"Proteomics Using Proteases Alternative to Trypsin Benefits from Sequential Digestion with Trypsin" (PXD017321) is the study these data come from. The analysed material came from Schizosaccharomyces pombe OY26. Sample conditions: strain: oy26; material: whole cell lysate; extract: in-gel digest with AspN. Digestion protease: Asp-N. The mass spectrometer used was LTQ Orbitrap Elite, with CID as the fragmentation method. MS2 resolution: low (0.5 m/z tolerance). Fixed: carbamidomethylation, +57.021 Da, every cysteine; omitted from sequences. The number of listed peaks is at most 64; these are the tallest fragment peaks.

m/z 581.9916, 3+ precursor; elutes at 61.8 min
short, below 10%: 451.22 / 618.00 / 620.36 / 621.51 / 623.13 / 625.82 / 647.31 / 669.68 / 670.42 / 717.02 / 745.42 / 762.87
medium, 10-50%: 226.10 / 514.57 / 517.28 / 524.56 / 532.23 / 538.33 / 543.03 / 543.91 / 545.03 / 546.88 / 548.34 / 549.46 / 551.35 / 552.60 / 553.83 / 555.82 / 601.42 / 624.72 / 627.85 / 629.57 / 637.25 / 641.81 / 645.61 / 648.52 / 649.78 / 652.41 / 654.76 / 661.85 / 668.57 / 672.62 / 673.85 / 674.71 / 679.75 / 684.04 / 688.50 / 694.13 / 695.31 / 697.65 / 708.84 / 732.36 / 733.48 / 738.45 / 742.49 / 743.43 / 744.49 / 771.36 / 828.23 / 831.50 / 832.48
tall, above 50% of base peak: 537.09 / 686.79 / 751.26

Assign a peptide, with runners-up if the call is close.
DKEVAELKGSIRQSLA
How sure: 0.99
Alternative assignments: none

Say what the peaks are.
751.26 = y(14)²⁺, 686.79 = y(13)²⁺, 537.09 = y(10)²⁺, 637.25 = y(12)²⁺, 543.91 = y(15)³⁺, 831.50 = y(8), 832.48 = y(8) iso1, 226.10 = b(2)-H2O, 828.23 = b(15)²⁺, 771.36 = b(14)²⁺, 601.42 = y(11)²⁺

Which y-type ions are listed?
y8, y10, y11, y12, y13, y14 and y15.